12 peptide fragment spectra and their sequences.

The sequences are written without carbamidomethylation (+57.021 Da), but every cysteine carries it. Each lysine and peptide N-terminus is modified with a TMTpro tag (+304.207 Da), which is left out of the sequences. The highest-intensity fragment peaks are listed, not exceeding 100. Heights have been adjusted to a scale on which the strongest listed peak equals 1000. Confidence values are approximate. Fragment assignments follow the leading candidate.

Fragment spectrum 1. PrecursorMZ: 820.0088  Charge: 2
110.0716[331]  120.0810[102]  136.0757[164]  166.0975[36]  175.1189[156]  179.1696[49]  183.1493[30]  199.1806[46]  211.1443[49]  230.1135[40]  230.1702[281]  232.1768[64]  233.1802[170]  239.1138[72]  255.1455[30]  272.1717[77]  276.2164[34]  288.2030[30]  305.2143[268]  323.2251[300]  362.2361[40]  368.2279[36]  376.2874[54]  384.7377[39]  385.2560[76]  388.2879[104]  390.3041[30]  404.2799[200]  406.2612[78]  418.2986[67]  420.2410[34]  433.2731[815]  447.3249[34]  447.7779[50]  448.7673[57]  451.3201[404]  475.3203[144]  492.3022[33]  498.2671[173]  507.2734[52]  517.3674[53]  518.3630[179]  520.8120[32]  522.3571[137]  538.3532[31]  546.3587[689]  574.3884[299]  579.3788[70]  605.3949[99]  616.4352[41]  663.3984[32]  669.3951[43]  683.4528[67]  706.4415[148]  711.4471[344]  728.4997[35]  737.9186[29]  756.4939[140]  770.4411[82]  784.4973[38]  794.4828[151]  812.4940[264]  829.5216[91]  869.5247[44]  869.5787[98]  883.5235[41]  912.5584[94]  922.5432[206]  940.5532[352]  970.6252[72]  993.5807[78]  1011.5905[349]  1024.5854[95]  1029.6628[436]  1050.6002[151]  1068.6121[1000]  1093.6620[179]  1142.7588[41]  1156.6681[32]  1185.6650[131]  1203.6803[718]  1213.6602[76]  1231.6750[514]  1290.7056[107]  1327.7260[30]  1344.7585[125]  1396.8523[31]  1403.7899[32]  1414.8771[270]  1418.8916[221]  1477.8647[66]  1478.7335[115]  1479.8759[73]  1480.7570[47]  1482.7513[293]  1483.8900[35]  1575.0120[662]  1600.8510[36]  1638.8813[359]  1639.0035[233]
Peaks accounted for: 451.3201 = y1 +K, 522.3571 = y2 +A, 669.3951 = y3 +M(ox), 770.4411 = y4 +T, 883.5235 = y5 +L, 1093.6620 = y7 +PL, 433.2731 = b1 +Q, 546.3587 = b2 +I, 756.4939 = b4 +PL, 869.5787 = b5 +L, 970.6252 = b6 +T, 605.3949 = y3-CH4SO, 706.4415 = y4-CH4SO, 1029.6628 = y7-CH4SO, 518.3630 = a2, 728.4997 = a4, 1639.0035 = p, 305.2143 = intact tag
Possible sequences:
- QIPLLTM(ox)AK [very strong]
Modifications: oxidation on M7; Backbone bonds with an ion: 7 of 8

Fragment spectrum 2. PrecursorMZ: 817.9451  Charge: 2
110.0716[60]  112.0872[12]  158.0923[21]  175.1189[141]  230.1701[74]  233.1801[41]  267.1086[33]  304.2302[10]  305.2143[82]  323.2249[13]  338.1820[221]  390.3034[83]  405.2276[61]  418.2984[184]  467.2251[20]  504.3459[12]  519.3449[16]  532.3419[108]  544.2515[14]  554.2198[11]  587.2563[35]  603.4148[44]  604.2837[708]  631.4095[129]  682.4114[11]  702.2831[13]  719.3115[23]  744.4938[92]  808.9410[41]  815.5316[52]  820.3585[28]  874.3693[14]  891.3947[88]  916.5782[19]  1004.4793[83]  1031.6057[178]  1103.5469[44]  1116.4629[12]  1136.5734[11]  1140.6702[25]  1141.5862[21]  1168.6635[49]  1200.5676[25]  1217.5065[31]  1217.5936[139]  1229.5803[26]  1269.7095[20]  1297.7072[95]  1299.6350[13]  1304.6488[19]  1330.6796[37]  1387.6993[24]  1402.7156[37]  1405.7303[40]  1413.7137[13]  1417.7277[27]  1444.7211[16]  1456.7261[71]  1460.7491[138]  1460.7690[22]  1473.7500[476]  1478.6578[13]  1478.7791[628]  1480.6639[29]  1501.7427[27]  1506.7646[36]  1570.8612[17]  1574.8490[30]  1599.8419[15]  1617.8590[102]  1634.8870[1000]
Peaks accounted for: 175.1189 = y1 +R, 338.1820 = y2 +Y, 467.2251 = y3 +E, 604.2837 = y4 +H, 719.3115 = y5 +D, 820.3585 = y6 +T, 891.3947 = y7 +A, 1004.4793 = y8 +I, 1103.5469 = y9 +V, 1217.5936 = y10 +N, 418.2984 = b1 +L, 532.3419 = b2 +N, 631.4095 = b3 +V, 744.4938 = b4 +I, 815.5316 = b5 +A, 916.5782 = b6 +T, 1031.6057 = b7 +D, 1168.6635 = b8 +H, 1297.7072 = b9 +E, 1460.7690 = b10 +Y, 158.0923 = y1-NH3, 587.2563 = y4-NH3, 702.2831 = y5-NH3, 874.3693 = y7-NH3, 1200.5676 = y10-NH3, 390.3034 = a1, 504.3459 = a2, 603.4148 = a3, 1140.6702 = a8, 1269.7095 = a9, 808.9410 = p-H2O^2, 1634.8870 = p, 267.1086 = internal HE, 110.0716 = imm(H), 112.0872 = imm(R-NH3), 305.2143 = intact tag
Possible sequences:
- LNVIATDHEYR [very strong]
Modifications: only the fixed ones; Backbone bonds with an ion: 10 of 10

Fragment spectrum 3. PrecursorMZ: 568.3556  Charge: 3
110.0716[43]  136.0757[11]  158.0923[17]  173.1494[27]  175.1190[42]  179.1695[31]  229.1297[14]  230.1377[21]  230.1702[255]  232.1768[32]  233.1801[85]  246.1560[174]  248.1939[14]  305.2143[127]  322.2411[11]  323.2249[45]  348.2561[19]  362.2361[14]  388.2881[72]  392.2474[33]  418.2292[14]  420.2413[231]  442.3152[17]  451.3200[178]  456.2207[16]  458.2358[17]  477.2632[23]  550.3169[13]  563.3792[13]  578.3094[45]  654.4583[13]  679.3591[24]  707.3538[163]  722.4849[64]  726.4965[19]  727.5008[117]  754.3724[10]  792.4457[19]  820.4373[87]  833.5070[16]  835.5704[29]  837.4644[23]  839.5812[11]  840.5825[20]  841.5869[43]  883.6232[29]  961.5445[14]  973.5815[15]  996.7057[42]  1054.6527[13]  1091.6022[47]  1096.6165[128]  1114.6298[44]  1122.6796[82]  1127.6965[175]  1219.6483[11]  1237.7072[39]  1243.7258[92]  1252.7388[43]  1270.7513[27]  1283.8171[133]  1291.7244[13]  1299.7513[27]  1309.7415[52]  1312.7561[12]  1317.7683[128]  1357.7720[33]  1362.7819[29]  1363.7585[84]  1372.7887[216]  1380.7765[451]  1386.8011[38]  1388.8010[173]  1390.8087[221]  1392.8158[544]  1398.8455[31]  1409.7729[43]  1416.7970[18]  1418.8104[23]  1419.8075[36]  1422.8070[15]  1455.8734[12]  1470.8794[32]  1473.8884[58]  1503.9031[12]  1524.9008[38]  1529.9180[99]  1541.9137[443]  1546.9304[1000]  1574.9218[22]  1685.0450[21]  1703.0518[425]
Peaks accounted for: 451.3200 = y1 +K, 883.6232 = y2 +K, 442.3152 = y2^2, 996.7057 = y3 +I, 563.3792 = y4^2 +E, 1283.8171 = y6 +GT, 420.2413 = b1 +D, 477.2632 = b2 +G, 578.3094 = b3 +T, 707.3538 = b4 +E, 820.4373 = b5 +I, 1252.7388 = b6 +K, 392.2474 = a1, 550.3169 = a3, 679.3591 = a4, 792.4457 = a5, 1703.0518 = p, 305.2143 = intact tag
Possible sequences:
- DGTEIKK [strong]
Modifications: only the fixed ones; Backbone bonds with an ion: 6 of 6

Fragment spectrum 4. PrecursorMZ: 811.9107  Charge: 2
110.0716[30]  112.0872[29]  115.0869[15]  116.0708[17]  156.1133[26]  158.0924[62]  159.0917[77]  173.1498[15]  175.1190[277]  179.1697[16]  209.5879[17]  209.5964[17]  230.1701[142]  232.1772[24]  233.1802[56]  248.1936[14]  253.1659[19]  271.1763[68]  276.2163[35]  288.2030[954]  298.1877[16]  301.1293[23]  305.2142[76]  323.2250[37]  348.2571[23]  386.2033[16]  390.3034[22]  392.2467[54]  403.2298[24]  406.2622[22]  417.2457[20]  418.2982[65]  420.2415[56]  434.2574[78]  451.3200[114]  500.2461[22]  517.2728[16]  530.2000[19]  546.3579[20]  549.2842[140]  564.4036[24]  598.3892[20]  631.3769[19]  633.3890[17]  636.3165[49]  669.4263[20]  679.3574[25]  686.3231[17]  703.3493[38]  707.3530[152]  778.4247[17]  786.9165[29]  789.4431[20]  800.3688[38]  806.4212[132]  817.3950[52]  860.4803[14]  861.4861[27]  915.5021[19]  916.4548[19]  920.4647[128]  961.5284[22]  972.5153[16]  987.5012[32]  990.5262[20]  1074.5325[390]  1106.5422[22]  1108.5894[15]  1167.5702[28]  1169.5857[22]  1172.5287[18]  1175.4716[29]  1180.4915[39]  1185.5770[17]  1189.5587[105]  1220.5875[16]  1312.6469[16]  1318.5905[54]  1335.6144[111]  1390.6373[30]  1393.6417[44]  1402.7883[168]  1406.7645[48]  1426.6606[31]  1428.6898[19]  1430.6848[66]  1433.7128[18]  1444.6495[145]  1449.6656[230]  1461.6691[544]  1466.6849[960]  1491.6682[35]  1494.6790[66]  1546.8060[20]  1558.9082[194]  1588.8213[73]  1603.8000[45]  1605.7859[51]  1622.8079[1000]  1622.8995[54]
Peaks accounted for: 175.1190 = y1 +R, 288.2030 = y2 +L, 403.2298 = y3 +D, 517.2728 = y4 +N, 703.3493 = y5 +W, 817.3950 = y6 +N, 916.4548 = y7 +V, 987.5012 = y8 +A, 1074.5325 = y9 +S, 1189.5587 = y10 +D, 434.2574 = b1 +E, 549.2842 = b2 +D, 636.3165 = b3 +S, 707.3530 = b4 +A, 806.4212 = b5 +V, 920.4647 = b6 +N, 1106.5422 = b7 +W, 1220.5875 = b8 +N, 1335.6144 = b9 +D, 158.0924 = y1-NH3, 271.1763 = y2-NH3, 386.2033 = y3-NH3, 500.2461 = y4-NH3, 686.3231 = y5-NH3, 800.3688 = y6-NH3, 1172.5287 = y10-NH3, 1318.5905 = b9-NH3, 1430.6848 = b10-H2O, 406.2622 = a1, 679.3574 = a4, 778.4247 = a5, 1622.8079 = p, 530.2000 = internal NWND, 112.0872 = imm(R-NH3), 159.0917 = imm(W), 305.2142 = intact tag
Possible sequences:
- EDSAVNWNDLR [very strong]
Modifications: only the fixed ones; Backbone bonds with an ion: 10 of 10

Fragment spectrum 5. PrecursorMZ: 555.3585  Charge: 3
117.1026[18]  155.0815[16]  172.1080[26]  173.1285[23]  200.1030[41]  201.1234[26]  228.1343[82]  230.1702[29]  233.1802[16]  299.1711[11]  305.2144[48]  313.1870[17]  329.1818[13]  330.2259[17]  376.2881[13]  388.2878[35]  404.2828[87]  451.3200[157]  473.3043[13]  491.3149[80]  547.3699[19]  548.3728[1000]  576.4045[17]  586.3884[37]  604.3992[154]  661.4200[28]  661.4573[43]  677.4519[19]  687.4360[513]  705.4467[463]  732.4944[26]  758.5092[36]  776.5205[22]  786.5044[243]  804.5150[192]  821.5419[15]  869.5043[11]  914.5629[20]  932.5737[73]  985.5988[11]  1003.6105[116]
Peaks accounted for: 451.3200 = y1 +K, 548.3728 = y2 +P, 661.4573 = y3 +L, 732.4944 = y4 +A, 404.2828 = b1 +V, 491.3149 = b2 +S, 604.3992 = b3 +L, 705.4467 = b4 +T, 804.5150 = b5 +V, 932.5737 = b6 +Q, 1003.6105 = b7 +A, 473.3043 = b2-H2O, 586.3884 = b3-H2O, 687.4360 = b4-H2O, 786.5044 = b5-H2O, 914.5629 = b6-H2O, 985.5988 = b7-H2O, 376.2881 = a1, 576.4045 = a3, 677.4519 = a4, 776.5205 = a5, 172.1080 = internal QA-CO, 173.1285 = internal SL-CO, 200.1030 = internal QA, 201.1234 = internal SL, 228.1343 = internal VQ, 299.1711 = internal VQA, 313.1870 = internal QAL, 329.1818 = internal TVQ, 305.2144 = intact tag
Possible sequences:
- VSLTVQALPK [very strong]
Modifications: only the fixed ones; Backbone bonds with an ion: 9 of 9

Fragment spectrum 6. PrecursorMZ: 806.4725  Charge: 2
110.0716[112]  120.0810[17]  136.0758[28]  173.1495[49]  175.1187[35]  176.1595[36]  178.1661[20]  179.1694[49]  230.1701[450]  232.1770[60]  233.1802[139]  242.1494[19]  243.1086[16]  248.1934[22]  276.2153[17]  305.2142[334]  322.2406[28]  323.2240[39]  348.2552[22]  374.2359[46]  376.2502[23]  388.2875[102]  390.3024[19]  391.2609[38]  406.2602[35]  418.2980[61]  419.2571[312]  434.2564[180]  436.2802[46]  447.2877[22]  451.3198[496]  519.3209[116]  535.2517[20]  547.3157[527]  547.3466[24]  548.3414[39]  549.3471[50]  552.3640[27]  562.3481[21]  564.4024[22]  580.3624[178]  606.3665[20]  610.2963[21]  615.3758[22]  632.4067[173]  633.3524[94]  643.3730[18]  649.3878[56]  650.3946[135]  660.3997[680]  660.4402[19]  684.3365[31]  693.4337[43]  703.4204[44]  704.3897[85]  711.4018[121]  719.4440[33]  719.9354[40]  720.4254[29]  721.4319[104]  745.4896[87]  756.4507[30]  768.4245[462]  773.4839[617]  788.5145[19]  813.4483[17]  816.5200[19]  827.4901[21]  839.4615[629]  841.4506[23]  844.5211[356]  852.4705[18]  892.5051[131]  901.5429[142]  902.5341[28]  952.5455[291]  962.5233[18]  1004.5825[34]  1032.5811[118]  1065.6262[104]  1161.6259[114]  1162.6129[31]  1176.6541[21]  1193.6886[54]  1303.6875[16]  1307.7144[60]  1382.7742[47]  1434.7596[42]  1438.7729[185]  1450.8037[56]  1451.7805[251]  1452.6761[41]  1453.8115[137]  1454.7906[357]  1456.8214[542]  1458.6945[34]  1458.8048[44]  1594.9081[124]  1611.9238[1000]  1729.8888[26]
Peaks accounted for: 451.3198 = y1 +K, 580.3624 = y2 +E, 711.4018 = y3 +M, 768.4245 = y4 +G, 839.4615 = y5 +A, 952.5455 = y6 +I, 1065.6262 = y7 +L, 1193.6886 = y8 +Q, 419.2571 = b1 +N, 547.3157 = b2 +Q, 660.3997 = b3 +L, 773.4839 = b4 +I, 844.5211 = b5 +A, 901.5429 = b6 +G, 1032.5811 = b7 +M, 1161.6259 = b8 +E, 562.3481 = y2-H2O, 1176.6541 = y8-NH3, 643.3730 = b3-NH3, 756.4507 = b4-NH3, 827.4901 = b5-NH3, 391.2609 = a1, 519.3209 = a2, 632.4067 = a3, 745.4896 = a4, 1004.5825 = a7, 242.1494 = internal QL, 305.2142 = intact tag
Possible sequences:
- NQLIAGMEK [very strong]
Modifications: only the fixed ones; Backbone bonds with an ion: 8 of 8

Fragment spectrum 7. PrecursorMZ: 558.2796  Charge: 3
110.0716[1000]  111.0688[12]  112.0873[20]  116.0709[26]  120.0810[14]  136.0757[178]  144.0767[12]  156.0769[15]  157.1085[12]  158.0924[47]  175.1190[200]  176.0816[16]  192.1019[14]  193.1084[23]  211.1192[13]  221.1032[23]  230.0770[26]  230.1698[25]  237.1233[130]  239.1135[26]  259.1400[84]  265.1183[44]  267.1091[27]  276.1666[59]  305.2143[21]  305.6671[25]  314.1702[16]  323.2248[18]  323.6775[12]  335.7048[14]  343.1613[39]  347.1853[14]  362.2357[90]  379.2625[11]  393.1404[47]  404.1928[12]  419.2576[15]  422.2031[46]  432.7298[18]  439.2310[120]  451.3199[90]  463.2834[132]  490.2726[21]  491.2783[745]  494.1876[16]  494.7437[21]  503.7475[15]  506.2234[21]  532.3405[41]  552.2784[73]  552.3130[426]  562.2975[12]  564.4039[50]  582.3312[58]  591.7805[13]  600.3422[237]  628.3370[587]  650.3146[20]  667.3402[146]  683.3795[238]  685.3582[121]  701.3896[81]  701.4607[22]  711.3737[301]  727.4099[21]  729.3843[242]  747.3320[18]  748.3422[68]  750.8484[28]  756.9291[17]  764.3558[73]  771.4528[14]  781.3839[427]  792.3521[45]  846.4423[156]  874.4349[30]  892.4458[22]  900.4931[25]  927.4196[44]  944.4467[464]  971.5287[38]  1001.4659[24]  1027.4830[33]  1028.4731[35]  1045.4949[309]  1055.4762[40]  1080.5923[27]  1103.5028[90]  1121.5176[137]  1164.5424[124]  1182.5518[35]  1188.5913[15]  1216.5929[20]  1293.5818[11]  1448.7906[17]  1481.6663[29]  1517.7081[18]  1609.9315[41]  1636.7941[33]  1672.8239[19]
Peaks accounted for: 175.1190 = y1 +R, 276.1666 = y2 +T, 439.2310 = y3 +Y, 552.3130 = y4 +L, 667.3402 = y5 +D, 781.3839 = y6 +N, 944.4467 = y7 +Y, 1045.4949 = y8 +T, 1182.5518 = y9 +H, 591.7805 = y9^2, 362.2357 = b1 +G, 491.2783 = b2 +E, 628.3370 = b3 +H, 729.3843 = b4 +T, 892.4458 = b5 +Y, 503.7475 = b6^2 +N, 1121.5176 = b7 +D, 157.1085 = y1-H2O, 158.0924 = y1-NH3, 259.1400 = y2-NH3, 422.2031 = y3-NH3, 650.3146 = y5-NH3, 764.3558 = y6-NH3, 927.4196 = y7-NH3, 1027.4830 = y8-H2O, 1028.4731 = y8-NH3, 1164.5424 = y9-H2O, 1293.5818 = y10-H2O, 305.6671 = b3-H2O^2, 711.3737 = b4-H2O, 874.4349 = b5-H2O, 494.7437 = b6-H2O^2, 1103.5028 = b7-H2O, 1216.5929 = b8-H2O, 463.2834 = a2, 600.3422 = a3, 701.3896 = a4, 552.2784 = p-H2O^3, 1672.8239 = p, 211.1192 = internal HT-CO, 221.1032 = internal HT-H2O, 230.0770 = internal ND, 237.1233 = internal TY-CO, 239.1135 = internal HT, 265.1183 = internal TY, 267.1091 = internal EH, 343.1613 = internal NDL, 393.1404 = internal YND, 494.1876 = internal TYND, 506.2234 = internal YNDL, 110.0716 = imm(H), 112.0873 = imm(R-NH3), 136.0757 = imm(Y), 305.2143 = intact tag
Possible sequences:
- GEHTYNDLYTR [very strong]
Modifications: only the fixed ones; Backbone bonds with an ion: 10 of 10

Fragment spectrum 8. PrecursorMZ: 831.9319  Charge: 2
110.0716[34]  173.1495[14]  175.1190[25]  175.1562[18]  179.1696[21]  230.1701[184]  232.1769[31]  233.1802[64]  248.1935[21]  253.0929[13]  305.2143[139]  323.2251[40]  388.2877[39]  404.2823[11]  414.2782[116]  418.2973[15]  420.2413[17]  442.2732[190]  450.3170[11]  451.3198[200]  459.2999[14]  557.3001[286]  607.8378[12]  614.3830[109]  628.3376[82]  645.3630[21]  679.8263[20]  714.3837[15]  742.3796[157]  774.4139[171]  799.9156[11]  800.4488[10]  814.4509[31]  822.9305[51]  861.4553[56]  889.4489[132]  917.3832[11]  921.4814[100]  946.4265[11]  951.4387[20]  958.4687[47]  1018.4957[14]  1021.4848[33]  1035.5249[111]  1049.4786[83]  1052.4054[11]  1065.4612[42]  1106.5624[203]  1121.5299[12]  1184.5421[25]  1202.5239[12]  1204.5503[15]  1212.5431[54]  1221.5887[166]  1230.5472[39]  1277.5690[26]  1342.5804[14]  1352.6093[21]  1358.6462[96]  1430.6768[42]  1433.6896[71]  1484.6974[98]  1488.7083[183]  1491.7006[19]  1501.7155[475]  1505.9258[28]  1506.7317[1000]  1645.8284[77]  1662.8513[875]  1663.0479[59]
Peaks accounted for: 451.3198 = y1 +K, 614.3830 = y2 +Y, 774.4139 = y3 +C, 921.4814 = y4 +F, 1035.5249 = y5 +N, 1106.5624 = y6 +A, 1221.5887 = y7 +D, 442.2732 = b1 +H, 557.3001 = b2 +D, 628.3376 = b3 +A, 742.3796 = b4 +N, 889.4489 = b5 +F, 1049.4786 = b6 +C, 1212.5431 = b7 +Y, 1018.4957 = y5-NH3, 414.2782 = a1, 714.3837 = a4, 861.4553 = a5, 1021.4848 = a6, 1184.5421 = a7, 822.9305 = p-H2O^2, 1662.8513 = p, 110.0716 = imm(H), 305.2143 = intact tag
Possible sequences:
- HDANFCYK [very strong]
Modifications: only the fixed ones; Backbone bonds with an ion: 7 of 7

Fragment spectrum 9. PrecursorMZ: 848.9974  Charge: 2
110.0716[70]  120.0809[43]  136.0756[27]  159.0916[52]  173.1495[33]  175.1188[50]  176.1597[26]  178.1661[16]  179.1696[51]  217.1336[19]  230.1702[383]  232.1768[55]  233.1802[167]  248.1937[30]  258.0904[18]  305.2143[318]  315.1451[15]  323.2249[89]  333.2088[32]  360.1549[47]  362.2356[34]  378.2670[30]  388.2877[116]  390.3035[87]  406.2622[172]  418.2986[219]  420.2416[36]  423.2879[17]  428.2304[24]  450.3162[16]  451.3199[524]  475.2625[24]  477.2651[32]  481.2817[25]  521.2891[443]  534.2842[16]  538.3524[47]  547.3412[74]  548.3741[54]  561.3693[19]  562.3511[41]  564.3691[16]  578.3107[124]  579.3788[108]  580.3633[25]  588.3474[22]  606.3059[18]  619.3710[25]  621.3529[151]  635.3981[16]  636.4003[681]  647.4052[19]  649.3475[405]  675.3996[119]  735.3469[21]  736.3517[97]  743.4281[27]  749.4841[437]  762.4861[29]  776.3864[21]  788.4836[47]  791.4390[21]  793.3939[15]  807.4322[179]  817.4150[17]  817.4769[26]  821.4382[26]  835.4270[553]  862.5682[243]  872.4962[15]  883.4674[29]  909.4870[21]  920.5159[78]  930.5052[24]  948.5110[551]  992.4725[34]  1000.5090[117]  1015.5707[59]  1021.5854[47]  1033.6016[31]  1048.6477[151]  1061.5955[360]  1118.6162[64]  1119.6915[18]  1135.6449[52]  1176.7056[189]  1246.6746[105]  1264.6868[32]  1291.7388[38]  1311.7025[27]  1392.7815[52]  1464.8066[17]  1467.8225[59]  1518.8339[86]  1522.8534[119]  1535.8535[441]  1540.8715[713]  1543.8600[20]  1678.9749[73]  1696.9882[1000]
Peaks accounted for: 451.3199 = y1 +K, 579.3788 = y2 +Q, 636.4003 = y3 +G, 749.4841 = y4 +L, 862.5682 = y5 +L, 1048.6477 = y6 +W, 1119.6915 = y7 +A, 1176.7056 = y8 +G, 1291.7388 = y9 +D, 406.2622 = b1 +T, 521.2891 = b2 +D, 578.3107 = b3 +G, 649.3475 = b4 +A, 835.4270 = b5 +W, 948.5110 = b6 +L, 1061.5955 = b7 +L, 1118.6162 = b8 +G, 1246.6746 = b9 +Q, 561.3693 = y2-H2O, 562.3511 = y2-NH3, 619.3710 = y3-NH3, 817.4150 = b5-H2O, 930.5052 = b6-H2O, 378.2670 = a1, 621.3529 = a4, 807.4322 = a5, 920.5159 = a6, 1033.6016 = a7, 1696.9882 = p, 315.1451 = internal GAW, 428.2304 = internal GAWL, 159.0916 = imm(W), 305.2143 = intact tag
Possible sequences:
- TDGAWLLGQK [very strong]
Modifications: only the fixed ones; Backbone bonds with an ion: 9 of 9

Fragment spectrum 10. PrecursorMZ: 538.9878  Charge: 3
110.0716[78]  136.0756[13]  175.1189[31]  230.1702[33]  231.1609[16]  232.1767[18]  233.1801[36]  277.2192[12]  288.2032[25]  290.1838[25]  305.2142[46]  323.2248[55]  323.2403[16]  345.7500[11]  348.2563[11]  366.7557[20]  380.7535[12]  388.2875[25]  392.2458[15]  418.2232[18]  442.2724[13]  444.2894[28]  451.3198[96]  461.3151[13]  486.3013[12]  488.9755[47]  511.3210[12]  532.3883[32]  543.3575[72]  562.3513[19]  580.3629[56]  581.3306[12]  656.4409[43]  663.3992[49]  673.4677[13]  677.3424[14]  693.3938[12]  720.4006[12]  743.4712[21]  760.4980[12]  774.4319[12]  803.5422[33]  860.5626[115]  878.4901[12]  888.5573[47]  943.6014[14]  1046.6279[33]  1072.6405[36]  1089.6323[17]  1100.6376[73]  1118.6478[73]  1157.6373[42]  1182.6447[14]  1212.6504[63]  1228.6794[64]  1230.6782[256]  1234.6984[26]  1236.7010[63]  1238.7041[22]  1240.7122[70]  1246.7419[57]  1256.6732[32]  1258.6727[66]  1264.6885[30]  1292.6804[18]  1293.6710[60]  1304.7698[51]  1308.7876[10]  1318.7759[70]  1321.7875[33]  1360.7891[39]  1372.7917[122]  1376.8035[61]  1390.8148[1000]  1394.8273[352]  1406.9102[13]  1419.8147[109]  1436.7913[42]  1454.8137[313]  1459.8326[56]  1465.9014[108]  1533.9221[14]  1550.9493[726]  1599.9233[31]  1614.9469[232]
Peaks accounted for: 451.3198 = y1 +K, 580.3629 = y2 +E, 461.3151 = b1 +R, 231.1609 = b1^2, 673.4677 = b3 +VL, 760.4980 = b4 +S, 380.7535 = b4^2, 888.5573 = b5 +Q, 562.3513 = y2-H2O, 663.3992 = y3-CH4SO, 878.4901 = y5-CH4SO, 543.3575 = b2-NH3, 656.4409 = b3-NH3, 743.4712 = b4-NH3, 1100.6376 = b7-CH4SO, 532.3883 = a2, 860.5626 = a5, 1614.9469 = p, 305.2142 = intact tag
Possible sequences:
- RVLSQM(ox)EK [strong]
Modifications: oxidation on M6; Backbone bonds with an ion: 6 of 7

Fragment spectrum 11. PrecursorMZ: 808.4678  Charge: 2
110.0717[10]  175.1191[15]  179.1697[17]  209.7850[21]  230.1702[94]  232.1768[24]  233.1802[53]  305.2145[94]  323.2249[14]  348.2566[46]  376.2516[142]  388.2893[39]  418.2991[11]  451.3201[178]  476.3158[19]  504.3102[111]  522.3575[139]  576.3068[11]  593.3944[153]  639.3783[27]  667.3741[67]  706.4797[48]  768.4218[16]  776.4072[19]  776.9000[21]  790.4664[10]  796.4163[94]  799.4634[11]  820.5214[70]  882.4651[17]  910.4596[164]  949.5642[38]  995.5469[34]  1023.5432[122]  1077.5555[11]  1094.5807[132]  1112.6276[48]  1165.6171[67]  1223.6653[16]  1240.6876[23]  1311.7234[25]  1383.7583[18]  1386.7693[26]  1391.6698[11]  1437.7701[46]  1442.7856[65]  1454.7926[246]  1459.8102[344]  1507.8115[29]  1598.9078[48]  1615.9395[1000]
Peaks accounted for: 451.3201 = y1 +K, 522.3575 = y2 +A, 593.3944 = y3 +A, 706.4797 = y4 +I, 820.5214 = y5 +N, 949.5642 = y6 +E, 1112.6276 = y7 +Y, 1240.6876 = y8 +Q, 376.2516 = b1 +A, 504.3102 = b2 +Q, 667.3741 = b3 +Y, 796.4163 = b4 +E, 910.4596 = b5 +N, 1023.5432 = b6 +I, 1094.5807 = b7 +A, 1165.6171 = b8 +A, 1223.6653 = y8-NH3, 1077.5555 = b7-NH3, 348.2566 = a1, 476.3158 = a2, 639.3783 = a3, 768.4218 = a4, 882.4651 = a5, 995.5469 = a6, 799.4634 = p-H2O^2, 1615.9395 = p, 305.2145 = intact tag
Possible sequences:
- AQYENIAAK [very strong]
Modifications: only the fixed ones; Backbone bonds with an ion: 8 of 8

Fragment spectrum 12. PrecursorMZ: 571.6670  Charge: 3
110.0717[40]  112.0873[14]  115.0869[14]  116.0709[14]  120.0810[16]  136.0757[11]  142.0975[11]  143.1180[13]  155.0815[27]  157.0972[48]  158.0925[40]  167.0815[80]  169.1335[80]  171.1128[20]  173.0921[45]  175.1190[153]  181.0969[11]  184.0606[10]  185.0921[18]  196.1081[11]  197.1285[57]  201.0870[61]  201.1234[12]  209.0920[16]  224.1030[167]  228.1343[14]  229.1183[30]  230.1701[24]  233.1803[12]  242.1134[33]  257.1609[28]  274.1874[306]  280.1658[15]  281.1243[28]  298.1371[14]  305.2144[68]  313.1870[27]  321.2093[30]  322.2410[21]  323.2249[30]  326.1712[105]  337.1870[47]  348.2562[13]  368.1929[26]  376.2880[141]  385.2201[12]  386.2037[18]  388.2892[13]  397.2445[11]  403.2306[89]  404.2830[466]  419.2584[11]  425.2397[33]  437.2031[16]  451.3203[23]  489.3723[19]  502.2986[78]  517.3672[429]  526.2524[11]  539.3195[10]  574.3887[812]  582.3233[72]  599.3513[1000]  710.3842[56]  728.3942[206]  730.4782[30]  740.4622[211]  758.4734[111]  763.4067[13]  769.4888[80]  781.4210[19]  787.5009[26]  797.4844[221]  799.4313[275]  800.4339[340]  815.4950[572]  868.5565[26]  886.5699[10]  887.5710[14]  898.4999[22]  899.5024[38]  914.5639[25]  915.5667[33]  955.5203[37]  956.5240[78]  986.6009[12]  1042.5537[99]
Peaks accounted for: 175.1190 = y1 +R, 274.1874 = y2 +V, 403.2306 = y3 +E, 502.2986 = y4 +V, 599.3513 = y5 +P, 728.3942 = y6 +E, 799.4313 = y7 +A, 898.4999 = y8 +V, 955.5203 = y9 +G, 1042.5537 = y10 +S, 404.2830 = b1 +V, 517.3672 = b2 +L, 574.3887 = b3 +G, 758.4734 = b5 +PS, 815.4950 = b6 +G, 914.5639 = b7 +V, 158.0925 = y1-NH3, 257.1609 = y2-NH3, 385.2201 = y3-H2O, 386.2037 = y3-NH3, 582.3233 = y5-NH3, 710.3842 = y6-H2O, 781.4210 = y7-H2O, 740.4622 = b5-H2O, 797.4844 = b6-H2O, 376.2880 = a1, 489.3723 = a2, 730.4782 = a5, 787.5009 = a6, 886.5699 = a7, 143.1180 = internal LG-CO, 155.0815 = internal GP, 157.0972 = internal GV, 167.0815 = internal PS-H2O, 169.1335 = internal PV-CO, 171.1128 = internal LG, 173.0921 = internal AE-CO, 185.0921 = internal PS, 197.1285 = internal PV, 201.0870 = internal AE, 201.1234 = internal VE-CO, 224.1030 = internal GPS-H2O, 228.1343 = internal GVA, 229.1183 = internal VE, 242.1134 = internal GPS, 298.1371 = internal AEP, 326.1712 = internal EPV, 425.2397 = internal PVEV, 112.0873 = imm(R-NH3), 305.2144 = intact tag
Possible sequences:
- VLGPSGVAEPVEVR [very strong]
Modifications: only the fixed ones; Backbone bonds with an ion: 13 of 13

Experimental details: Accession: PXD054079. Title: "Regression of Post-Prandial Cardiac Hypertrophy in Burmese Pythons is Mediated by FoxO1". Source organism: Python bivittatus. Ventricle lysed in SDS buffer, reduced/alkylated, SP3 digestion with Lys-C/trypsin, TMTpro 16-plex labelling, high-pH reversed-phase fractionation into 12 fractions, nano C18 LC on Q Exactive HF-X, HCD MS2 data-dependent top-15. The protein sample was treated with trypsin for digestion. Spectra from Q Exactive HF-X. Fragment peaks have been charge-reduced to 1+ wherever their charge could be determined.